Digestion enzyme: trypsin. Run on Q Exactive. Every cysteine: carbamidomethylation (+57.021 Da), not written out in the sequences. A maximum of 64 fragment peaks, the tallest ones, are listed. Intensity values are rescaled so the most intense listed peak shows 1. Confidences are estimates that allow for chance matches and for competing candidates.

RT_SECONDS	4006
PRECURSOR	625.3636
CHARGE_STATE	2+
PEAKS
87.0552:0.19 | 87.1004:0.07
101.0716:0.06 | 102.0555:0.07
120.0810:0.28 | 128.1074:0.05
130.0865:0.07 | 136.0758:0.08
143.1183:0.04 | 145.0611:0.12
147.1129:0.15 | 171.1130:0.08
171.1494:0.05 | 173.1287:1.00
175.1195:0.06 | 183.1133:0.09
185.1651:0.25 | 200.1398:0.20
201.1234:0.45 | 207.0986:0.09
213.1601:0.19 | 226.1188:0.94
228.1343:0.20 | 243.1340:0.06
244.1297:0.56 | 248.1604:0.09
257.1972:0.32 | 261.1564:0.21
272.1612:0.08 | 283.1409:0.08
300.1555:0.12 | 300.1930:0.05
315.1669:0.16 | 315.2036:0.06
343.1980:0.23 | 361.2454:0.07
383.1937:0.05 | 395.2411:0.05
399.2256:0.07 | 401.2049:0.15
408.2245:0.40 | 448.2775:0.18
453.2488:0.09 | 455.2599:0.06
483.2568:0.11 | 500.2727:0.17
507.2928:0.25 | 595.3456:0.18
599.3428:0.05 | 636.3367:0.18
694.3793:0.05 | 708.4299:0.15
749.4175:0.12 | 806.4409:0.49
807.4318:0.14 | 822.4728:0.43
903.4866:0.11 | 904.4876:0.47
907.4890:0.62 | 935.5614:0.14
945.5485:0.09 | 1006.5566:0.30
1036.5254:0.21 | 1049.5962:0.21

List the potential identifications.
SLNINLFSLTK
ID confidence: 99%
Other candidates: none

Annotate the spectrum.
- y1, 147.1129
- y2, 248.1604
- y3, 361.2454
- y4, 448.2775
- y5, 595.3456
- y6, 708.4299
- y7, 822.4728
- y8, 935.5614
- y9, 1049.5962
- b2, 201.1234
- b3, 315.1669
- y1-NH3, 130.0865
- b2-H2O, 183.1133
- a2, 173.1287
- int. LNIN, 455.2599
- imm. N, 87.0552
- imm. F, 120.0810